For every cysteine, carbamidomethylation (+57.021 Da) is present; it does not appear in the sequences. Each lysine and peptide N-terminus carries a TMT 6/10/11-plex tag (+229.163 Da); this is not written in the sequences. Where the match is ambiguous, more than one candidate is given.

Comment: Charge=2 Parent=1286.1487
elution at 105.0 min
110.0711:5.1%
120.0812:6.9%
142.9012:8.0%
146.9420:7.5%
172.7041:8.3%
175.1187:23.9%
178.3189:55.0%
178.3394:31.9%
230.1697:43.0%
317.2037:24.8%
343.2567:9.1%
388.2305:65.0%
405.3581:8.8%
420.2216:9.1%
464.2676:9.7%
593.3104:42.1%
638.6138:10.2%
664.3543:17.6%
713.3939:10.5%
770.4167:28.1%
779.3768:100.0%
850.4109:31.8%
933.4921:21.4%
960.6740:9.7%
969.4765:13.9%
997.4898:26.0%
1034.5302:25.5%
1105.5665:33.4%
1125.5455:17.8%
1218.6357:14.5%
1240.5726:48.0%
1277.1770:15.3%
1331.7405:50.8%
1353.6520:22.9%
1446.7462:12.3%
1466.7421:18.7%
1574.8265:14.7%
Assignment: SFEADAFQDLLATYGPLDNVR (confident)
Error: -1.1 ppm | Share of listed intensity explained: 79% | Bond coverage: 17 of 20 | From protein: N-acetylglucosamine-6-phosphate deacetylase (AMDHD2, Q9Y303) | Residues: 162-182 | Protein's organism: Homo sapiens | Observed mass: 2570.283 Da
Peak identities: imm(F) = 120.0812 | y1 = 175.1187 | whole tag = 230.1697 | b1 = 317.2037 | y3 = 388.2305 | b2 = 464.2676 | b3 = 593.3104 | b4 = 664.3543 | y6 = 713.3939 | y7 = 770.4167 | b5 = 779.3768 | b6 = 850.4109 | y8 = 933.4921 | b7 = 997.4898 | y9 = 1034.5302 | y10 = 1105.5665 | b8 = 1125.5455 | y11 = 1218.6357 | b9 = 1240.5726 | y12 = 1331.7405 | b10 = 1353.6520 | y13 = 1446.7462 | b11 = 1466.7421 | y14 = 1574.8265

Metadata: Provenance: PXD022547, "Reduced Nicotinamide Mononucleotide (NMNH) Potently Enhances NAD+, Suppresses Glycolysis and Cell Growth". This sample is of Homo sapiens origin. Conditions of this sample: material: cultured cells. The peptides result from digestion with trypsin. Precursors were fragmented using HCD; instrument: Orbitrap Fusion Lumos.